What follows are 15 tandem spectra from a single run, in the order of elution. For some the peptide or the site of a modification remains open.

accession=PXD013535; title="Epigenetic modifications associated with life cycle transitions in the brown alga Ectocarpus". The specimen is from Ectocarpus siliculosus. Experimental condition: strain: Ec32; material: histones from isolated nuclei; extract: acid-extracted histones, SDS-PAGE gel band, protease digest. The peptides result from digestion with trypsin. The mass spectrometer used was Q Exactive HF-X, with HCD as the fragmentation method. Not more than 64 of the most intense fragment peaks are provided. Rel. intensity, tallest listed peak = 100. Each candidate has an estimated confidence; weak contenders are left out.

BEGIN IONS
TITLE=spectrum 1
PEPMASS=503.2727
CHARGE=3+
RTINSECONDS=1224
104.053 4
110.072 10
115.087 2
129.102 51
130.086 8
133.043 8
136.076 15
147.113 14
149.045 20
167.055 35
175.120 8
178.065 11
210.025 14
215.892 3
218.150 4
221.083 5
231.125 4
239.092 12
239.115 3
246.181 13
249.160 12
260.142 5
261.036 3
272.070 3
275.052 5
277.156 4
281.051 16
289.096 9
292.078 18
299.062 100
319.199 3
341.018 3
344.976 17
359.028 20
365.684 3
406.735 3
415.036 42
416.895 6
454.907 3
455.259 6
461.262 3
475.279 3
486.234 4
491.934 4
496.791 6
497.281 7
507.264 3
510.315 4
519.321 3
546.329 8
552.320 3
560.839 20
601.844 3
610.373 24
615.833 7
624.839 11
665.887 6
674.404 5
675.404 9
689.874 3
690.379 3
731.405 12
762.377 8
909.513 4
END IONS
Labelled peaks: 147.113 y1, 218.150 y2, 319.199 y3, 675.404 y7, 406.735 y8^2, 909.513 y9, 455.259 y9^2, 624.839 y12^2, 416.895 y12^3, 260.142 b2, 129.102 y1-H2O, 130.086 y1-NH3, 615.833 y12-H2O^2, 104.053 imm M, 110.072 imm H
Possible sequences:
#1 MKHTTPHGVTVTAK - probable

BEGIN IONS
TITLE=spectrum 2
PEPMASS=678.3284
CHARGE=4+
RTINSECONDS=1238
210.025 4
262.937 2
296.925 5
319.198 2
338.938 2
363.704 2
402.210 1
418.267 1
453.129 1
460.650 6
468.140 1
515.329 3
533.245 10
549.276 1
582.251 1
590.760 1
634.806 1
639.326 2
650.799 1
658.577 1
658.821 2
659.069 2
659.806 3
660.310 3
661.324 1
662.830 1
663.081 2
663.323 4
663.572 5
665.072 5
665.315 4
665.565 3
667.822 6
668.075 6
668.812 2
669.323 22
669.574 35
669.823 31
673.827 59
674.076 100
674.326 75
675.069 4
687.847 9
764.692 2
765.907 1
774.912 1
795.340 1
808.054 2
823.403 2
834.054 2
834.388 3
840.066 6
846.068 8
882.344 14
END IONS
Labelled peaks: 795.340 y9, 533.245 y12^2, 590.760 y13^2, 668.812 y14^2, 402.210 b4, 363.704 b7^2, 687.847 b15^2, 765.907 b16^2, 823.403 b17^2, 549.276 b17^3, 639.326 b20^3, 846.068 b28^3, 582.251 y13-NH3^2, 659.806 y14-H2O^2, 673.827 parent-H2O^4, 674.076 parent-NH3^4, 660.310 y14-H2O^2 iso1, 674.326 parent-NH3^4 iso1
Possible sequences:
#1 SASRPARPGPAPGGDRDGGRGGYGGGGDR - probable

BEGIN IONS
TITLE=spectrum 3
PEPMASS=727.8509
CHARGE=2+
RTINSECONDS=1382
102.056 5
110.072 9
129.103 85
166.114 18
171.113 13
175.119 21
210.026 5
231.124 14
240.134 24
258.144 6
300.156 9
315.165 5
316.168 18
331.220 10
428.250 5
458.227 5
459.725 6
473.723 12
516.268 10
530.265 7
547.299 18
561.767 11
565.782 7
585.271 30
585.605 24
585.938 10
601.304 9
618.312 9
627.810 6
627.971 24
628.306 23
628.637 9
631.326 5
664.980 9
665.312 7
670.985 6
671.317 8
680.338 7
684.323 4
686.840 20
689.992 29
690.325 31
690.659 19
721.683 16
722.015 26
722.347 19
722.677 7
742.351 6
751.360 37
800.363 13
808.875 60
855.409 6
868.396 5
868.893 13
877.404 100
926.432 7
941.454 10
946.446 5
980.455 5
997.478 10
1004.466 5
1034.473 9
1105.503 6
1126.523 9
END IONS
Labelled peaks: 855.409 y7, 926.432 y8, 997.478 y9, 1126.523 y10, 627.810 y11^2, 458.227 b4, 129.103 y1-H2O, 258.144 y2-NH3, 980.455 y9-NH3, 102.056 imm E
Possible sequences:
#1 AEKEAAYQASMQK - probable
Likely also present: LGEKHDEHIAAYGEGNERR (3+), giving 171.113 b2, 175.119 y1, 300.156 b3, 331.220 y2, 428.250 b4, 631.326 y5, 680.338 b6, 946.446 b8

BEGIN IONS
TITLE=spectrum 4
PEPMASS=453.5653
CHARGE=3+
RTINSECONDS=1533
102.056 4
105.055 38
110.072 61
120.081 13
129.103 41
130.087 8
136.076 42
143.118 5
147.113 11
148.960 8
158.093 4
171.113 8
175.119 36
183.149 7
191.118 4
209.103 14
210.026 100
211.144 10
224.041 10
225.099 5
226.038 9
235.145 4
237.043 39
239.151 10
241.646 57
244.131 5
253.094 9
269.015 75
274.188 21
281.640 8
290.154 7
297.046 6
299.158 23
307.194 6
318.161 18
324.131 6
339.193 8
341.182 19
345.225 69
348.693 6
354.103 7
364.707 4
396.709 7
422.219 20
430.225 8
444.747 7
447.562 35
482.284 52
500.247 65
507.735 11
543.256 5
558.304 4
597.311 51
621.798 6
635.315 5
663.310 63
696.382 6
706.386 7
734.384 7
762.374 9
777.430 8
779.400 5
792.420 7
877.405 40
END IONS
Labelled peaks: 175.119 y1, 274.188 y2, 345.225 y3, 482.284 y4, 241.646 y4^2, 597.311 y5, 299.158 y5^2, 696.382 y6, 348.693 y6^2, 430.225 y7^2, 500.247 b4, 663.310 b5, 762.374 b6, 877.405 b7, 507.735 b8^2, 543.256 b9^2, 158.093 y1-NH3, 290.154 y5-H2O^2, 621.798 y10-NH3^2, 239.151 b2-NH3, 635.315 a5, 734.384 a6, 447.562 parent-H2O^3, 143.118 int AV-CO, 171.113 int AV, 209.103 int HA, 225.099 int DH-CO, 253.094 int DH, 324.131 int DHA, 102.056 imm E, 110.072 imm H, 136.076 imm Y
Possible sequences:
#1 VREDYVDHAVR - secure

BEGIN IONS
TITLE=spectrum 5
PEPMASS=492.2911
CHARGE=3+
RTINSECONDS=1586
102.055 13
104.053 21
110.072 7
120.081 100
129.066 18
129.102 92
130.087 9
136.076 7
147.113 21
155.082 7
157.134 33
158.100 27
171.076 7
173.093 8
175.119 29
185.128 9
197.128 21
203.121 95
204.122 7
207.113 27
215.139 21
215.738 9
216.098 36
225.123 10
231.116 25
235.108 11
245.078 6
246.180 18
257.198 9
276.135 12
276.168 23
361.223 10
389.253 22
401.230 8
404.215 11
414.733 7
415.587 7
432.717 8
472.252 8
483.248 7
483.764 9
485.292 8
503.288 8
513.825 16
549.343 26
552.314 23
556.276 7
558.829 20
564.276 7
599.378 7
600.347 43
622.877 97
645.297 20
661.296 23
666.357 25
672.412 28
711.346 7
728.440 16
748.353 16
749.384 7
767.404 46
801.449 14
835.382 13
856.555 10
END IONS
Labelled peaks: 147.113 y1, 600.347 y5, 728.440 y6, 513.825 y9^2, 549.343 y10^2, 622.877 y11^2, 415.587 y11^3, 672.412 y12^2, 231.116 b2, 129.102 y1-H2O, 130.087 y1-NH3, 203.121 a2, 276.135 int FAG, 102.055 imm E, 104.053 imm M, 120.081 imm F
Possible sequences:
#1 MVFAGIKKPAERK - secure
Likely also present: TNTNYITR (2+), giving 175.119 y1, 216.098 b2, 276.168 y2, 389.253 y3, 552.314 y4, 666.357 y5, 767.404 y6

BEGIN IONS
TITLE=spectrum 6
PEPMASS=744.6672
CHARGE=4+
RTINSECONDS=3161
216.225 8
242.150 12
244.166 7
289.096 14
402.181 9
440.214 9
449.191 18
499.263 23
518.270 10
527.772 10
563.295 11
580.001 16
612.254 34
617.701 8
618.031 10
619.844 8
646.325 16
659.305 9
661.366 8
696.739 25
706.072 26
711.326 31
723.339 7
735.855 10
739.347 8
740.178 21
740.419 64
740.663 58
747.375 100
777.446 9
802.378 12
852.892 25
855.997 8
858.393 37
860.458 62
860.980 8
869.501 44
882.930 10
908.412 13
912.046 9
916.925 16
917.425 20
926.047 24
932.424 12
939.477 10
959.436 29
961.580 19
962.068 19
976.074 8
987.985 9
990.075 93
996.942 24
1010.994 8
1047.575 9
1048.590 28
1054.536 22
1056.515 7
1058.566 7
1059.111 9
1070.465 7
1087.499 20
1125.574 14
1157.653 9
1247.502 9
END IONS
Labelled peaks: 518.270 y4, 646.325 y5, 747.375 y6, 860.458 y7, 499.263 y8^2, 1054.536 y9, 527.772 y9^2, 1125.574 y10, 563.295 y10^2, 619.844 y11^2, 661.366 b5, 777.446 b13^2, 869.501 b15^2, 580.001 b15^3, 926.047 b16^2, 617.701 b16^3, 961.580 b17^2, 990.075 b18^2, 706.072 b19^3, 860.980 b15-NH3^2, 740.178 parent-H2O^4, 740.419 parent-NH3^4, 242.150 int IAG, 618.031 b16^3 iso1, 740.663 parent-NH3^4 iso1
Possible sequences:
#1 LRYVEVKHGRIAMLAIAGHLTQQNTR - probable

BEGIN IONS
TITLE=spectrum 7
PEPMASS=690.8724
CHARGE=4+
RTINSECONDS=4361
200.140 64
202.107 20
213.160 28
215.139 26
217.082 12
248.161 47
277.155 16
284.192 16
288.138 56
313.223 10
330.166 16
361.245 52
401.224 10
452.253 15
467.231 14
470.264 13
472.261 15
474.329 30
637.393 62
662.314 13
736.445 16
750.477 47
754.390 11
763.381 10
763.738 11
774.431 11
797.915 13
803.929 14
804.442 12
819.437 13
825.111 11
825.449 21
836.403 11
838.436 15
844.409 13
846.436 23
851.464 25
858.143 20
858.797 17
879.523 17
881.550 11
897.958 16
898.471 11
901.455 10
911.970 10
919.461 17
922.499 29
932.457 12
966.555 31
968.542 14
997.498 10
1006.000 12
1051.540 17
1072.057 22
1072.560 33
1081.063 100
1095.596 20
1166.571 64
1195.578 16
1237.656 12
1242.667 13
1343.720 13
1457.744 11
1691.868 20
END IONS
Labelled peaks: 248.161 y2, 361.245 y3, 474.329 y4, 637.393 y5, 750.477 y6, 879.523 y7, 966.555 y8, 1095.596 y9, 1242.667 y10, 1343.720 y11, 1457.744 y12, 797.915 y13^2, 1691.868 y14, 846.436 y14^2, 1081.063 y19^2, 763.738 y20^3, 825.111 y22^3, 858.143 y23^3, 288.138 b3, 401.224 b4, 472.261 b5, 968.542 b10, 897.958 b17^2, 1006.000 b19^2, 838.436 b23^3, 1072.057 y19-H2O^2, 1072.560 y19-NH3^2, 932.457 b18-H2O^2, 997.498 b19-NH3^2, 200.140 int AK, 213.160 int VL, 217.082 int ES, 277.155 int LY, 313.223 int LAK, 470.264 int PGTIT, 825.449 y22^3 iso1
Possible sequences:
#1 GMVLAKPGTITPHNTFESELYILTK - secure
Likely also present: TLDEADSLTFLR (2+), giving 215.139 b2, 330.166 b3, 851.464 y7, 922.499 y8, 1051.540 y9, 1166.571 y10

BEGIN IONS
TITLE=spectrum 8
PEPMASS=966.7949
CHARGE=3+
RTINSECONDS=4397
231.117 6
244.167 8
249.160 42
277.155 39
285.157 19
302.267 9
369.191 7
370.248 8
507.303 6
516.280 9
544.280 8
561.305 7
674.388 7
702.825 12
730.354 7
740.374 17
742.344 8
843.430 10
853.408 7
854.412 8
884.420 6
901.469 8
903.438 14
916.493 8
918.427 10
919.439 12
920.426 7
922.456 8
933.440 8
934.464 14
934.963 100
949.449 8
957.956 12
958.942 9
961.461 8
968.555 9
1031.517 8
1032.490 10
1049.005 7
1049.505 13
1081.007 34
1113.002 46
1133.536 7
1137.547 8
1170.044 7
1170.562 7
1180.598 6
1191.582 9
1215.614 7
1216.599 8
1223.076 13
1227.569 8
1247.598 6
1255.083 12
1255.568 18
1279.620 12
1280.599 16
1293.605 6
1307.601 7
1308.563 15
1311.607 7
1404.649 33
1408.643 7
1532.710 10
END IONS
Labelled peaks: 507.303 y4, 916.493 y7, 1031.517 y8, 1293.605 y10, 1408.643 y11, 933.440 y15^2, 1113.002 y18^2, 1255.083 y21^2, 1311.607 y22^2, 277.155 b2, 561.305 b5, 674.388 b6, 1081.007 y18-CH4SO^2, 1223.076 y21-CH4SO^2, 1279.620 y22-CH4SO^2, 544.280 b5-NH3, 1215.614 b11-H2O, 1216.599 b11-NH3, 249.160 a2, 285.157 int IGN
Possible sequences:
#1 IYIGNLPM[Oxidation]DVTEKDM[Oxidation]DDVFYKFGR - probable

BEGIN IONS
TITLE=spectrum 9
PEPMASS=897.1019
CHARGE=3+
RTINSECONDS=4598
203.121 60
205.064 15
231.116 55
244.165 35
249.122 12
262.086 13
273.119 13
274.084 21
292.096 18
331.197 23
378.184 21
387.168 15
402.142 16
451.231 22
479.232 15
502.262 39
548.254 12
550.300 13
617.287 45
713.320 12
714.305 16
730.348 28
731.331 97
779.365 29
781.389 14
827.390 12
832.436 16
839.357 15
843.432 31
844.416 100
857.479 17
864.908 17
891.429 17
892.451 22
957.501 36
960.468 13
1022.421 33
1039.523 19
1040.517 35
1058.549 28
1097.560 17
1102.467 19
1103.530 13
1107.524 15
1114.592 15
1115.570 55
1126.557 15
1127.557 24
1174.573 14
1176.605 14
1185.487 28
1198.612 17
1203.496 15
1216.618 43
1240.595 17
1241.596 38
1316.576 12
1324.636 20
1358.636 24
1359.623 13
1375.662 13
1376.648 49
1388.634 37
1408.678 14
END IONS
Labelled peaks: 832.436 y7, 1176.605 y10, 781.389 y15^2, 960.468 y18^2, 1107.524 y20^2, 891.429 parent-NH3^3
Possible sequences:
#1 EAFKFFDQDGSGAIDTKELGNIMR - uncertain
Likely also present: GM[Oxidation]SIM[Oxidation]NSFINDVFER (2+), giving 205.064 b2, 292.096 b3, 451.231 y3, 550.300 y4, 779.365 y6, 892.451 y7, 1039.523 y8, 1126.557 y9, 1240.595 y10

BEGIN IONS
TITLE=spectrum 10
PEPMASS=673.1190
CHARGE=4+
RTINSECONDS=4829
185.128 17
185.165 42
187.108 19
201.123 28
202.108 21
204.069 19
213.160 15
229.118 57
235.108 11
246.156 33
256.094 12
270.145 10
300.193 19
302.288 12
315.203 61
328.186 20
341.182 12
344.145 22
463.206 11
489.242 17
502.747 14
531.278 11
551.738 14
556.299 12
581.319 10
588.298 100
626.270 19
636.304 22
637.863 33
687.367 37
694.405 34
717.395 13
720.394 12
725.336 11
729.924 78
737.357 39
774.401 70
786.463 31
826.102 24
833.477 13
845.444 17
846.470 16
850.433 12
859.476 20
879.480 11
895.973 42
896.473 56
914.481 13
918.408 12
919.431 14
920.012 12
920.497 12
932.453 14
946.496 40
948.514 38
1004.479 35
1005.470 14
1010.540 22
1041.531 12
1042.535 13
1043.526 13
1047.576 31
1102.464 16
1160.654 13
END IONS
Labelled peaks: 315.203 y3, 531.278 y5, 588.298 y6, 687.367 y7, 774.401 y8, 845.444 y9, 185.128 b2, 717.395 b6, 581.319 b10^2, 637.863 b11^2, 694.405 b12^2, 729.924 b13^2, 786.463 b14^2, 720.394 b21^3, 201.123 y2-NH3
Possible sequences:
#1 ALKM[Oxidation]EKPLYALLALADSASVGTDPAK - secure

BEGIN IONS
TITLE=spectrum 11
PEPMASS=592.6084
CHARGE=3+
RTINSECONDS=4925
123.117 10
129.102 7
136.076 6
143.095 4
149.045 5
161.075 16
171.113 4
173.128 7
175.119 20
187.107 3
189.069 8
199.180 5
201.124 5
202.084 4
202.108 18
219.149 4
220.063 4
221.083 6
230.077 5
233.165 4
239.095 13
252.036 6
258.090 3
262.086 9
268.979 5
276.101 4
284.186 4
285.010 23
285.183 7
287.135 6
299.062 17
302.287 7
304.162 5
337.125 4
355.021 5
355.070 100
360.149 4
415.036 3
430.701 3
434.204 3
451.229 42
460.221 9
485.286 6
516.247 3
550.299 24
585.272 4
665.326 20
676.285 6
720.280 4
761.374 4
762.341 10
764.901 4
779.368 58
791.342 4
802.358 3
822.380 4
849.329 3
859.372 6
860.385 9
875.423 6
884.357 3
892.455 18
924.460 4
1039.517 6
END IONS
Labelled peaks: 175.119 y1, 304.162 y2, 451.229 y3, 550.299 y4, 665.326 y5, 779.368 y6, 892.455 y7, 1039.517 y8, 189.069 b2, 276.101 b3, 884.357 b8, 287.135 y2-NH3, 434.204 y3-NH3, 762.341 y6-NH3, 875.423 y7-NH3, 258.090 b3-H2O, 161.075 a2, 173.128 int SI-CO, 201.124 int SI, 202.084 int NS, 230.077 int ND, 262.086 int M[Oxidation]N
Possible sequences:
#1 GMSIM[Oxidation]NSFINDVFER - secure

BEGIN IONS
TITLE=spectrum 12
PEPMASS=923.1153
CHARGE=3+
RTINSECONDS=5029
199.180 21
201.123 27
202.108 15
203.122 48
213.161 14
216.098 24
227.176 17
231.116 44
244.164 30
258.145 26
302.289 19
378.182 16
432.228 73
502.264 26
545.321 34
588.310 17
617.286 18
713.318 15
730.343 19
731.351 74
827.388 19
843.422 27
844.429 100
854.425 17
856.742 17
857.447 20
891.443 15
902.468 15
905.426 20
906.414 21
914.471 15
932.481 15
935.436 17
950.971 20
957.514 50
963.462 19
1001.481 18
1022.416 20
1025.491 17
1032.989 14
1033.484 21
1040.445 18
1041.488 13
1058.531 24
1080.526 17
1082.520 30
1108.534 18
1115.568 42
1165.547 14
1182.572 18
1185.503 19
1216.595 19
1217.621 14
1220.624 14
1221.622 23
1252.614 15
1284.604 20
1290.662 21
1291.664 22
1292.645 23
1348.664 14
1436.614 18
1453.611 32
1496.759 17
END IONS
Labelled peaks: 432.228 y4, 545.321 y5, 1290.662 y12, 950.971 y17^2, 201.123 b2, 258.145 b3, 730.343 b13-H2O^2, 1291.664 y12 iso1
Possible sequences:
#1 SLGM[Oxidation]SLDFHETKDGFELIADLPGMK - probable

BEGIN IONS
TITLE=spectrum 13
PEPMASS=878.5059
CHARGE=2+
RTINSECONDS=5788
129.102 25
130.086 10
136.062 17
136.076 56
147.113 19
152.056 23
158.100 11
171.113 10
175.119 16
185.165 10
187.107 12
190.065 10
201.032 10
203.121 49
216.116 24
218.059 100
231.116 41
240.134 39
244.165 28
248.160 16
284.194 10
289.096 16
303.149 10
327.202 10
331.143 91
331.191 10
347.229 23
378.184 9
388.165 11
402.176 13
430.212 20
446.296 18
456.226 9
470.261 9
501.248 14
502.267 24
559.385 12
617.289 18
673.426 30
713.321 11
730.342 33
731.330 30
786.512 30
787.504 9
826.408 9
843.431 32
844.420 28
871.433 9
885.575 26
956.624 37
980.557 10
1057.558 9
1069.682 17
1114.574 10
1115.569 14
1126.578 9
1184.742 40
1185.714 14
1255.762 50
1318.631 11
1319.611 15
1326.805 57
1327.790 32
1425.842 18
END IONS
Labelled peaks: 147.113 y1, 248.160 y2, 347.229 y3, 446.296 y4, 559.385 y5, 673.426 y6, 786.512 y7, 885.575 y8, 956.624 y9, 1184.742 y11, 1255.762 y12, 1326.805 y13, 218.059 b2, 331.143 b3, 430.212 b4, 501.248 b5, 871.433 b9, 129.102 y1-H2O, 130.086 y1-NH3, 190.065 a2, 303.149 a3, 171.113 int VA, 327.202 int VLN
Possible sequences:
#1 GC[Carbamidomethyl]IVAADLAVLNLVVTK - secure

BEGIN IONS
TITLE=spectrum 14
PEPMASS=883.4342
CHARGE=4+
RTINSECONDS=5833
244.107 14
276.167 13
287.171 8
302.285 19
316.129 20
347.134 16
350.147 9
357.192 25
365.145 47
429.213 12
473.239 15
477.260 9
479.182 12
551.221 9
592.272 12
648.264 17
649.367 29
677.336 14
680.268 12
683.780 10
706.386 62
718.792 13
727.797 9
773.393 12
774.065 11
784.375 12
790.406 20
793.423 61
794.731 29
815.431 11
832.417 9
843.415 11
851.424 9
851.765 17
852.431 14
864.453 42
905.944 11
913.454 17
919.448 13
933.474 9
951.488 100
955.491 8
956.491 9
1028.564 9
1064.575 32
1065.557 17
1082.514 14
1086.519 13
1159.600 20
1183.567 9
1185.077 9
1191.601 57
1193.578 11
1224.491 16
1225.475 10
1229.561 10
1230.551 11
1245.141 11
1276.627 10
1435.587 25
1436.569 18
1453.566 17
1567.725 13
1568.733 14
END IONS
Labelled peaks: 477.260 y3, 677.336 y5, 790.406 y6, 919.448 y7, 1082.514 y8, 1229.561 y9, 1567.725 y13, 784.375 y13^2, 905.944 y15^2, 955.491 y16^2, 1086.519 y18^2, 1191.601 y20^2, 794.731 y20^3, 832.417 y21^3, 1276.627 y22^2, 851.424 y22^3, 913.454 y23^3, 365.145 b3, 551.221 b4, 680.268 b5, 773.393 y6-NH3, 347.134 b3-H2O, 357.192 int LWG, 429.213 int WEL, 473.239 int PLFD, 592.272 int YWEL, 851.765 y22^3 iso1, 1568.733 y13 iso1
Possible sequences:
#1 NSYWELWGLPLFDVKDPAAVM[Oxidation]YELAEC[Carbamidomethyl]R[Methyl]K - probable
#2 NSYWELWGLPLFDVKDPAAVM[Oxidation]YELAEC[Carbamidomethyl]RK[Methyl] - outside chance

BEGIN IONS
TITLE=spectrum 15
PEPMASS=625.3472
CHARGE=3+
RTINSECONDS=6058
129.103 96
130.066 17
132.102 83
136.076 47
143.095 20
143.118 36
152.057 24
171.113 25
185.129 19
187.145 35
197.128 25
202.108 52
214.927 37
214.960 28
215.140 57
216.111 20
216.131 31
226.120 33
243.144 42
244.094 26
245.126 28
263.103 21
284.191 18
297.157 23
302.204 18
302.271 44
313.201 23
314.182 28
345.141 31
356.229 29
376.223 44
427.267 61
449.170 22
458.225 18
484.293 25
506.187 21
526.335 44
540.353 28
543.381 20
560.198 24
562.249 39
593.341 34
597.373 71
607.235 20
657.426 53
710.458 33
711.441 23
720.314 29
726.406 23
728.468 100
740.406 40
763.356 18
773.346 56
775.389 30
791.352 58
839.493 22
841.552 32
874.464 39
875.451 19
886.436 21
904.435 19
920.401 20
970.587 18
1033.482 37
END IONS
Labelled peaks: 132.102 y1, 302.204 y3, 543.381 y5, 657.426 y6, 728.468 y7, 841.552 y8, 970.587 y9, 215.140 b2, 458.225 b4, 720.314 b6, 791.352 b7, 904.435 b8, 1033.482 b9, 711.441 y7-NH3, 356.229 y7-NH3^2, 197.128 b2-H2O, 773.346 b7-H2O, 886.436 b8-H2O, 187.145 a2, 763.356 a7, 314.182 int ANK, 345.141 int TQD, 427.267 int IANK, 506.187 int QDFD
Possible sequences:
#1 LTQDFDALEIANKIGII - secure